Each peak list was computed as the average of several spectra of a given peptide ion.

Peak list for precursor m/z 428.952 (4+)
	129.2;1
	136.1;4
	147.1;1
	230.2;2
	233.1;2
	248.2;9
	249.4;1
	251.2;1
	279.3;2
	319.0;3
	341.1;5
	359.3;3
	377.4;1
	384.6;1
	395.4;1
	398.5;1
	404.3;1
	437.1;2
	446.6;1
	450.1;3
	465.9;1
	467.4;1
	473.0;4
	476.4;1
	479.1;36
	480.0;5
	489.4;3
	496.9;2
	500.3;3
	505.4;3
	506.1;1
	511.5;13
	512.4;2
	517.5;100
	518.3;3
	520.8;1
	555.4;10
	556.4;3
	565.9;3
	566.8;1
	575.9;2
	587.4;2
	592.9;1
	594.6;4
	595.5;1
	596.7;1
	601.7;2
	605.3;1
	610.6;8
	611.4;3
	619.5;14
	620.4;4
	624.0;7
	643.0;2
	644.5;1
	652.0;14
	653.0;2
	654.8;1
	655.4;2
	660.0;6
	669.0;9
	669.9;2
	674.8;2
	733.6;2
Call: YDSTHGRFEGSVETK
Reliability: 0.99
PTMs: none | Molecular formula: C73H109N21O27 | Calculated mass: 1711.7802 Da | Explained intensity: 59% | Source protein: Glyceraldehyde-3-phosphate dehydrogenase 2 (gpd3, O43026) | Location: 49-63 | Taxon: Schizosaccharomyces pombe | Order taken from the database: S3-T4, G6-S11, T14-K15
Peak labels: y2 +TK = 248.2, y10(2+) = 555.4, y11(2+) +H = 624.0, y13(3+) +ST = 479.1, y14(3+) +D = 517.5, b11(2+) = 619.5, b12(2+) +V = 669.0, b13(2+) +E = 733.6, y14-18(3+) = 511.5

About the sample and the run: The sample analysed here came from Schizosaccharomyces pombe. Fragment ions were generated by CID. Low-resolution MS/MS; allow 0.5 m/z on fragment masses.